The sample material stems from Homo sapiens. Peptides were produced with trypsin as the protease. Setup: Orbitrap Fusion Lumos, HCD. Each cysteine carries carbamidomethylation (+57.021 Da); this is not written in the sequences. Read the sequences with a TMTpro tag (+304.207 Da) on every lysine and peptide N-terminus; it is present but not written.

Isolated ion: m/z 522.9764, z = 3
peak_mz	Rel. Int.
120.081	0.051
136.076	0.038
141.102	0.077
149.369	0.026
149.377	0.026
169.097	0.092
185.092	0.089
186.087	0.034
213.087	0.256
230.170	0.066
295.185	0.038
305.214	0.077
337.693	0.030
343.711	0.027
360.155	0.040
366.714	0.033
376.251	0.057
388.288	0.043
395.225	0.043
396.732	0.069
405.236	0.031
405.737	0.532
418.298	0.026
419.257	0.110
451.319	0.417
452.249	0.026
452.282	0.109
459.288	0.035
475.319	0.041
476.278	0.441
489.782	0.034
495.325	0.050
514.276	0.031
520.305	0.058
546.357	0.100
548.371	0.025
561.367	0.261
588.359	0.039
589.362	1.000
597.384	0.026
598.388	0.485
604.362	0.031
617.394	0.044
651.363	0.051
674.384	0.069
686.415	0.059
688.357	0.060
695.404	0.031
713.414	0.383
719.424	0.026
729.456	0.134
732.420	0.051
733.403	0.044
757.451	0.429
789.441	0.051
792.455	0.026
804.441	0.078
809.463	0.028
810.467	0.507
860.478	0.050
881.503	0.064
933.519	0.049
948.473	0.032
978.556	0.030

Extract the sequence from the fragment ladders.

Precursor record: m/z 522.9764 | charge 3+ | neutral mass 1565.907 Da.

y-ion ladder, read starting at the C-terminus, from H2O plus a proton (19.018):
y1 451.319: +432.301 = K(+304.21)
y2 598.388: +147.069 = F
y3 713.414: +115.026 = D
y4 810.467: +97.053 = P
y5 881.503: +71.036 = A
y6 978.556: +97.053 = P
The whole peptide (MH+) lies 588.36 above the last y ion, matching a gap that fits Q + R, after taking off the terminal +304.21 (order open)

We read the b series from the N-terminus, starting from a proton (1.007):
b1 419.257: +418.250 = N with the terminal +304.21
b2 476.278: +57.021 = G
b3 589.362: +113.084 = L/I
b4 686.415: +97.053 = P
b5 757.451: +71.036 = A

Matched peptide: NGLPAPDFK. Calculated mass: 1565.906 Da. These steps cannot tell L from I.

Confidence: almost certain, 99%
Peak labels: {"120.081": "imm F", "141.102": "internal-PA-CO", "169.097": "internal-PA", "185.092": "internal-PD-CO", "213.087": "internal-PD", "305.214": "whole tag", "360.155": "internal-PDF", "396.732": "y4-H2O(2+)", "405.737": "y4(2+)", "419.257": "b1", "451.319": "y1", "476.278": "b2", "489.782": "y6(2+)", "561.367": "a3", "589.362": "b3", "598.388": "y2", "686.415": "b4", "695.404": "y3-H2O", "713.414": "y3", "729.456": "a5", "757.451": "b5", "792.455": "y4-H2O", "810.467": "y4", "881.503": "y5", "978.556": "y6"}